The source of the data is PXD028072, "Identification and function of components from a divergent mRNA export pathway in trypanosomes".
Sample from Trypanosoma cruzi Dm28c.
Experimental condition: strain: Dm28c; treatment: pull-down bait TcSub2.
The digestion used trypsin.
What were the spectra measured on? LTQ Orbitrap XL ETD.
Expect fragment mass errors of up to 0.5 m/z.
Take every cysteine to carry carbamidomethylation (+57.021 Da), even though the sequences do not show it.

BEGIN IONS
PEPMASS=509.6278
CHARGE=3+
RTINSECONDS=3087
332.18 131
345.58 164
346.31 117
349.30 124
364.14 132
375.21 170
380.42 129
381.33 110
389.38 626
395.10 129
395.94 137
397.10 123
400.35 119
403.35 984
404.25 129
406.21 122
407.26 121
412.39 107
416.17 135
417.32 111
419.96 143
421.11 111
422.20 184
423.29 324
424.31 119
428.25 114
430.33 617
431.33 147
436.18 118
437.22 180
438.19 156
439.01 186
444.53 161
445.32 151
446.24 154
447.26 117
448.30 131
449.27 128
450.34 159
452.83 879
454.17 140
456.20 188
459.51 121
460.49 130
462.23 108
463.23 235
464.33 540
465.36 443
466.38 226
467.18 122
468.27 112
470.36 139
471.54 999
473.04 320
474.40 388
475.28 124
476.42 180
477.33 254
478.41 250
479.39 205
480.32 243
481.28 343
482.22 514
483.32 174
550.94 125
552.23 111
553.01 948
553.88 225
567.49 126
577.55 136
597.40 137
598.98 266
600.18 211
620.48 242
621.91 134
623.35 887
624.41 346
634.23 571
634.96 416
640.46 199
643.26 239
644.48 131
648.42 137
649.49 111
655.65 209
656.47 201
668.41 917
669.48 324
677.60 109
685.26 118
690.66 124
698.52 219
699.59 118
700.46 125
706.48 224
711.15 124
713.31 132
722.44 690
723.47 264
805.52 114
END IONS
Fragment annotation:
423.29 y3
552.23 y4
623.35 y5
722.44 y6
430.33 y7++
471.54 y12+++
668.41 b6
805.52 b7
403.35 b7++
452.83 b8++
553.01 b10++
634.23 b11++
424.31 y3 M+1
624.41 y5 M+1
669.48 b6 M+1
723.47 y6 M+1
Match: DRILGLHVAEYLK, 0.99
Modified residues: none; Elemental formula: C70H115N19O19; Matched intensity: 37%; Backbone bonds with an ion: 7 of 12; Observed mass: 1525.862 Da; Residues the ladder does not order: R2-L6, L12-K13